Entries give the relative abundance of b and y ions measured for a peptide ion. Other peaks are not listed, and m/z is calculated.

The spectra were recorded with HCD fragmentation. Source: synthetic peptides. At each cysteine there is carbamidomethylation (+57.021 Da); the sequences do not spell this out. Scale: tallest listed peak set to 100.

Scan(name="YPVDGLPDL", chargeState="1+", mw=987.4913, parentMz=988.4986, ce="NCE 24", msms=[(261.1234, 1, "b(2)"), (344.1816, 15, "y(3)"), (360.1918, 2, "b(3)"), (457.2657, 2, "y(4)"), (475.2187, 8, "b(4)"), (532.2402, 3, "b(5)"), (629.3141, 3, "y(6)"), (645.3243, 100, "b(6)"), (728.3825, 2, "y(7)"), (742.3770, 1, "b(7)"), (825.4352, 3, "y(8)"), (857.4039, 9, "b(8)")])

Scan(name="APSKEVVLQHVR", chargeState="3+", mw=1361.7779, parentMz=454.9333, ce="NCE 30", msms=[(169.0972, 22, "b(2)"), (175.1190, 22, "y(1)"), (206.1268, 17, "y(3)²⁺"), (256.1292, 5, "b(3)"), (274.1874, 23, "y(2)"), (326.6981, 28, "y(5)²⁺"), (356.2054, 5, "b(7)²⁺"), (376.2323, 10, "y(6)²⁺"), (384.2242, 3, "b(4)"), (411.2463, 83, "y(3)"), (412.7475, 5, "b(8)²⁺"), (425.7665, 7, "y(7)²⁺"), (490.2878, 13, "y(8)²⁺"), (513.2667, 3, "b(5)"), (539.3049, 100, "y(4)"), (545.3062, 3, "b(10)²⁺"), (554.3353, 27, "y(9)²⁺"), (597.8513, 65, "y(10)²⁺"), (612.3351, 33, "b(6)"), (646.3777, 30, "y(11)²⁺"), (652.3889, 70, "y(5)"), (711.4036, 37, "b(7)"), (751.4573, 23, "y(6)"), (824.4876, 8, "b(8)"), (850.5258, 15, "y(7)"), (952.5462, 3, "b(9)"), (979.5684, 18, "y(8)")])

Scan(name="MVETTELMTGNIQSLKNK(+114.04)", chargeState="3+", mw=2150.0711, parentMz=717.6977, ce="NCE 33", msms=[(131.0815, 4, "y(1)²⁺"), (231.1162, 74, "b(2)"), (261.1557, 39, "y(1)"), (360.1588, 23, "b(3)"), (375.1987, 67, "y(2)"), (472.7798, 3, "y(7)²⁺"), (503.2936, 80, "y(3)"), (562.2542, 4, "b(5)"), (608.8359, 6, "y(10)²⁺"), (616.3777, 33, "y(4)"), (674.3561, 6, "y(11)²⁺"), (691.2967, 16, "b(6)"), (703.4097, 100, "y(5)"), (730.8981, 4, "y(12)²⁺"), (804.3808, 21, "b(7)"), (831.4683, 51, "y(6)"), (935.4213, 26, "b(8)"), (944.5524, 19, "y(7)"), (1010.5226, 3, "y(17)²⁺"), (1036.4690, 3, "b(9)"), (1058.5953, 13, "y(8)"), (1115.6167, 36, "y(9)"), (1216.6644, 46, "y(10)"), (1347.7050, 25, "y(11)"), (1460.7889, 8, "y(12)")])

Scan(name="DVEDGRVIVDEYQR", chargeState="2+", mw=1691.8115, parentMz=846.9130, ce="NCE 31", msms=[(175.1190, 21, "y(1)"), (215.1026, 6, "b(2)"), (303.1775, 2, "y(2)"), (344.1452, 2, "b(3)"), (466.2408, 13, "y(3)"), (589.3198, 2, "y(9)²⁺"), (595.2834, 52, "y(4)"), (617.8306, 100, "y(10)²⁺"), (672.2947, 5, "b(6)"), (675.3441, 20, "y(11)²⁺"), (710.3104, 8, "y(5)"), (739.8654, 3, "y(12)²⁺"), (771.3632, 3, "b(7)"), (789.3995, 65, "y(13)²⁺"), (809.3788, 8, "y(6)"), (884.4472, 5, "b(8)"), (922.4629, 10, "y(7)"), (983.5156, 6, "b(9)"), (1021.5313, 10, "y(8)"), (1098.5426, 36, "b(10)"), (1227.5852, 11, "b(11)"), (1390.6486, 3, "b(12)"), (1518.7070, 3, "b(13)")])

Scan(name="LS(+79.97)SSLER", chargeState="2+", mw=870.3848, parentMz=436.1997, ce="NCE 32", msms=[(175.1190, 82, "y(1)"), (252.6425, 4, "y(4)²⁺"), (281.0897, 12, "b(2)"), (304.1616, 34, "y(2)"), (417.2456, 44, "y(3)"), (504.2776, 82, "y(4)"), (591.3097, 100, "y(5)"), (758.3080, 17, "y(6)")])

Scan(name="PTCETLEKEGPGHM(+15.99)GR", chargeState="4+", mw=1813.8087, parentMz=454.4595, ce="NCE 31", msms=[(175.1190, 19, "y(1)"), (199.1077, 31, "b(2)"), (232.1404, 31, "y(2)"), (258.6210, 30, "y(4)²⁺"), (328.8275, 5, "y(9)³⁺"), (335.6581, 35, "y(6)²⁺"), (359.1384, 8, "b(3)"), (364.1689, 39, "y(7)²⁺"), (379.1758, 42, "y(3)"), (428.6902, 23, "y(8)²⁺"), (443.2190, 6, "y(12)³⁺"), (479.5540, 7, "b(13)³⁺"), (480.2288, 9, "b(8)²⁺"), (488.1810, 32, "b(4)"), (492.7376, 58, "y(9)²⁺"), (539.5767, 47, "y(14)³⁺"), (557.2589, 52, "y(10)²⁺"), (573.2562, 61, "y(5)"), (589.2286, 37, "b(5)"), (613.8010, 32, "y(11)²⁺"), (664.3248, 100, "y(12)²⁺"), (670.3090, 19, "y(6)"), (702.3127, 15, "b(6)"), (727.3304, 39, "y(7)"), (728.8461, 68, "y(13)²⁺"), (808.8614, 15, "y(14)²⁺"), (856.3730, 25, "y(8)")])

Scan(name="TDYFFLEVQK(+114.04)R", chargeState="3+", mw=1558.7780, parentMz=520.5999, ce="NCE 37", msms=[(175.1190, 57, "y(1)"), (217.0819, 36, "b(2)"), (380.1452, 43, "b(3)"), (417.2568, 42, "y(2)"), (527.2136, 7, "b(4)"), (545.3154, 92, "y(3)"), (644.3839, 88, "y(4)"), (773.4265, 100, "y(5)"), (886.5105, 50, "y(6)"), (1033.5789, 34, "y(7)")])

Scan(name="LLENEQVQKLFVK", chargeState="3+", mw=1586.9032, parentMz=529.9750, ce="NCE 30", msms=[(147.1128, 15, "y(1)"), (227.1754, 22, "b(2)"), (246.1812, 12, "y(2)"), (393.2496, 10, "y(3)"), (495.3108, 4, "y(8)²⁺"), (506.3337, 8, "y(4)"), (559.8320, 7, "y(9)²⁺"), (616.8535, 28, "y(10)²⁺"), (634.4286, 6, "y(5)"), (681.3748, 100, "y(11)²⁺"), (737.9169, 58, "y(12)²⁺"), (762.4872, 12, "y(6)"), (861.5557, 10, "y(7)"), (989.6143, 7, "y(8)"), (1118.6569, 2, "y(9)")])

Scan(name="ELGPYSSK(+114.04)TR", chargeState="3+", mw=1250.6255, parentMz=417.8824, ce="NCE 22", msms=[(175.1190, 2, "y(1)"), (243.1339, 4, "b(2)"), (259.6559, 5, "y(3)²⁺"), (276.1666, 14, "y(2)"), (303.1719, 16, "y(4)²⁺"), (346.6879, 35, "y(5)²⁺"), (428.2196, 19, "y(6)²⁺"), (476.7460, 56, "y(7)²⁺"), (505.2567, 100, "y(8)²⁺"), (518.3045, 9, "y(3)"), (560.2715, 4, "b(5)"), (561.7988, 3, "y(9)²⁺"), (605.3365, 16, "y(4)"), (692.3686, 24, "y(5)"), (734.3356, 2, "b(7)"), (855.4319, 13, "y(6)")])

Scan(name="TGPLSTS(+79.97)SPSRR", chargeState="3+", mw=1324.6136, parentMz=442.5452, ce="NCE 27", msms=[(159.0764, 41, "b(2)"), (175.1190, 47, "y(1)"), (256.1292, 24, "b(3)"), (258.1561, 59, "y(4)²⁺"), (369.2133, 7, "b(4)"), (435.6951, 17, "y(7)²⁺"), (456.2453, 3, "b(5)"), (479.2111, 100, "y(8)²⁺"), (515.3049, 19, "y(4)"), (584.2795, 53, "y(10)²⁺"), (612.7903, 24, "y(11)²⁺")])